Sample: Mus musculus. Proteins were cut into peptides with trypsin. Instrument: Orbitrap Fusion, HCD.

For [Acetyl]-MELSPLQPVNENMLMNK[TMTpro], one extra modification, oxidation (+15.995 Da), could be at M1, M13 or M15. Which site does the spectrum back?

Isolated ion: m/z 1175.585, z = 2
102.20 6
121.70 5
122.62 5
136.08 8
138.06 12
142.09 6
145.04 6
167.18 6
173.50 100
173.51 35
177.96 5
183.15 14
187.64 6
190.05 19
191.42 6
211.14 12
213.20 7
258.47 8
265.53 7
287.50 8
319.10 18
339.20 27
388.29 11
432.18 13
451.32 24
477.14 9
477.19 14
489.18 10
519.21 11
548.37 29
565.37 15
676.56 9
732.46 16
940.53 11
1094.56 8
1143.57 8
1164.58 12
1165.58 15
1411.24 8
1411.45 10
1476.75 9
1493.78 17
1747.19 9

It is on M1, making the peptide [Acetyl]-M[Oxidation]ELSPLQPVNENMLMNK[TMTpro]. For b(1) at 190.05, b(2) at 319.10 and y(10) at 1493.78, M1 gives a match and placement on M13 gives none. What is seen for b(1) at 190.05, b(2) at 319.10 and y(10) at 1493.78 fits M1 and does not fit M15.

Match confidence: very likely
Fragment assignments: {"b(1)": 190.05, "b(2)": 319.10, "internal-PLQ": 339.20, "b(3)": 432.18, "y(1)": 451.32, "b(4)": 519.21, "y(2)": 565.37, "y(5)": 940.53, "y(10)-NH3": 1476.75, "y(10)": 1493.78}